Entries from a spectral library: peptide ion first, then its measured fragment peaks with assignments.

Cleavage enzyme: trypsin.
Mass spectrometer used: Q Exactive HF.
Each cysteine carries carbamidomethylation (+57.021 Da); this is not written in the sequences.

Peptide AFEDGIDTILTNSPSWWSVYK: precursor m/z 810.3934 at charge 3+
169.13	5	?
171.11	5	int. GI
173.13	11	?
175.12	16	?
183.15	11	?
185.09	10	int. SP
187.07	9	?
187.14	13	int. TI-CO
191.12	100	a2
197.13	13	int. TI-H2O
199.07	10	int. DT-H2O
199.18	13	int. IL-CO
201.12	12	?
215.14	22	int. TI
216.10	16	int. TN
217.08	11	int. DT
219.11	44	b2
226.12	11	?
227.17	11	int. IL
233.16	12	?
235.11	6	?
244.09	14	?
249.12	9	int. FE-CO
258.15	5	?
277.12	15	int. FE
286.14	13	int. DGI
292.17	9	y2-H2O
310.18	36	y2
311.18	11	?
312.15	25	int. IDT-H2O
330.17	13	int. IDT
353.16	11	?
369.18	16	?
375.20	6	?
387.19	6	int. GIDT
397.17	16	?
496.28	35	y4
502.21	12	?
520.20	9	b5
526.76	14	y8^2
543.28	18	?
557.25	10	int. PSWW
605.28	14	?
613.24	9	?
633.29	11	b6
644.28	5	int. PSWWS
662.29	19	?
682.36	34	y5
725.34	13	?
748.32	10	b7
831.34	17	b8-H2O
849.37	12	b8
868.43	13	y6
897.55	13	?
908.44	5	?
944.43	11	b9-H2O
955.47	20	y7
1052.52	69	y8
1139.56	25	y9
1140.54	14	?
1253.60	15	y10
1337.61	10	y11-NH3
1354.63	15	y11
1450.70	6	y12-NH3
ID confidence: very high, 99%

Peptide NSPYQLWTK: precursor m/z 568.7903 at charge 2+
84.04	10	Q-NH3 immonium
84.08	23	K-NH3 immonium
86.10	100	L/I immonium
87.06	19	a1
88.04	10	?
101.07	12	Q immonium
102.06	6	?
110.07	11	?
115.05	22	?
120.08	49	?
129.07	22	?
129.10	35	y1-H2O
130.06	8	?
130.09	24	y1-NH3
136.08	99	Y immonium
143.12	19	?
147.11	39	y1
156.08	6	?
157.06	50	?
157.10	8	int. SP-CO
157.13	10	?
159.09	17	W immonium
167.08	11	int. SP-H2O
171.11	10	?
173.13	10	?
174.09	81	a2
175.12	9	?
185.09	5	int. SP
185.13	7	?
185.16	6	?
187.14	9	?
195.08	9	?
201.12	6	?
202.08	28	b2
207.11	52	?
219.15	9	?
230.15	6	y2-H2O
233.13	37	int. PY-CO
235.11	30	?
242.15	10	int. QL
246.18	10	?
248.16	28	y2
254.11	8	?
261.12	19	int. PY
286.14	6	?
292.13	11	int. YQ
375.22	6	?
389.18	47	int. PYQ
405.21	8	int. YQL
434.24	32	y3
468.25	25	y7^2
502.27	18	int. PYQL
547.32	22	y4
616.36	9	?
644.34	6	?
657.37	7	y5-H2O
658.36	16	y5-NH3
660.35	7	?
675.38	24	y5
788.42	20	?
789.41	10	?
838.44	33	y6
901.49	9	?
935.50	26	y7
ID confidence: very high, 99%